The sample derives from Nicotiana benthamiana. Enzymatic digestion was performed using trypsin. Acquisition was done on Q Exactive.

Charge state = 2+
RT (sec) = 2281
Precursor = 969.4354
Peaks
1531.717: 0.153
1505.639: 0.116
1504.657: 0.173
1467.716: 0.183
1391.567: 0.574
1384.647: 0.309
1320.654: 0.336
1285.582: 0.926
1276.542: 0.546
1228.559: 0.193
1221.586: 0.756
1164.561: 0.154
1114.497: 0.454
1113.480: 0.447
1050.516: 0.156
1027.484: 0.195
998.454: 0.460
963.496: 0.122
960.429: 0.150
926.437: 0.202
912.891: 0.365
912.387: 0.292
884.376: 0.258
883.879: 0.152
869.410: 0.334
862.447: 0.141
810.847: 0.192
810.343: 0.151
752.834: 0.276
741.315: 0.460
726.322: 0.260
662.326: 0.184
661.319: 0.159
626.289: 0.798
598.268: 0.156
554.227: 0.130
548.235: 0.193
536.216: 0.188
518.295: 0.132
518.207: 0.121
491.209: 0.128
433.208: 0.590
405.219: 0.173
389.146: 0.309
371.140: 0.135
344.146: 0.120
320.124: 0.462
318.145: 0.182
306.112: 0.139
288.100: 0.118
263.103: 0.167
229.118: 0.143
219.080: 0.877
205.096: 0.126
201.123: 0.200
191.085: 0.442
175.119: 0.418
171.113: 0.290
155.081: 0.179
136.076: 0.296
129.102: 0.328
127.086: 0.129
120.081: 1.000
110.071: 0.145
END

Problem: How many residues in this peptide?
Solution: 17 residues in total.

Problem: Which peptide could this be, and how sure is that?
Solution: M[Oxidation]ASTFVGNSTSIQEM[Oxidation]FR
Match confidence: very likely, 90%

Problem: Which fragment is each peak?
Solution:
imm(F) 120.081
b2-CH4SO 155.081
y1 175.119
a2 191.085
b2 219.080
b3-H2O 288.100
b3 306.112
b4-H2O 389.146
b5-H2O 536.216
b5 554.227
y4 598.268
y5-CH4SO 662.326
y5 726.322
y7 926.437
precursor-H2O²⁺ 960.429
y8 1027.484
y9-CH4SO 1050.516
y10-CH4SO 1164.561
y11-CH4SO 1221.586
y10 1228.559
y11 1285.582
y12-CH4SO 1320.654
y12 1384.647
y13-CH4SO 1467.716
y13 1531.717
Further peaks fit a co-eluting peptide: IGFDLDYDEKDSSYNR [z=2] - b2 171.113, b4 433.208, y5 626.289, b6 661.319, y6 741.315, y7 869.410, y8 998.454, y9 1113.480, y10 1276.542, y11 1391.567, y12 1504.657